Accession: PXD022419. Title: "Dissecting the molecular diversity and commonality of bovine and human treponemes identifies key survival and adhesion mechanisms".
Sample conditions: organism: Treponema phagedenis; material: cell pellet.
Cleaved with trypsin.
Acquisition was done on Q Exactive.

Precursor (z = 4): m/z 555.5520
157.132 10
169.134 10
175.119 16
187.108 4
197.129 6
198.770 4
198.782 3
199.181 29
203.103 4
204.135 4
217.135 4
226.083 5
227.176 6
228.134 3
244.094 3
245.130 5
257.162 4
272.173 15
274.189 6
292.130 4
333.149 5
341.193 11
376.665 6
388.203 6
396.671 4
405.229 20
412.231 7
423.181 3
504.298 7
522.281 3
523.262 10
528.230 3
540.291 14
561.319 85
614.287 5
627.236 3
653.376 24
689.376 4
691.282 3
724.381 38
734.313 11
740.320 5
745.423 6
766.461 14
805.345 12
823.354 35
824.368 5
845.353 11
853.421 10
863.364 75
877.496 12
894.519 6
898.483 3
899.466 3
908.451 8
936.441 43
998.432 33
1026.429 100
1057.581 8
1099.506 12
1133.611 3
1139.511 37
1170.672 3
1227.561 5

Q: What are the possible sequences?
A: IIPVDSEHSALYQLIQAHGK
Confidence: confident

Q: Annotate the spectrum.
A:
187.108 → y2-17
199.181 → a2
204.135 → y2
227.176 → b2
341.193 → y3
412.231 → y4
523.262 → y5-17
528.230 → int PVDSE
540.291 → y5
653.376 → y6
766.461 → y7
877.496 → y8-17
894.519 → y8
1057.581 → y9
1170.672 → y10

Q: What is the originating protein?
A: 1-deoxy-D-xylulose 5-phosphate reductoisomerase (dxr, A0A0B7GUM0, Treponema phagedenis), residues 131 to 150.

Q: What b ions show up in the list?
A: b2.

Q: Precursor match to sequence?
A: The m/z should be 555.5509 in theory, so the error is +1.9 ppm.

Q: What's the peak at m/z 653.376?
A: m/z 653.376 is assigned as y6, that is, the last 6 residues (IQAHGK), charge 1+.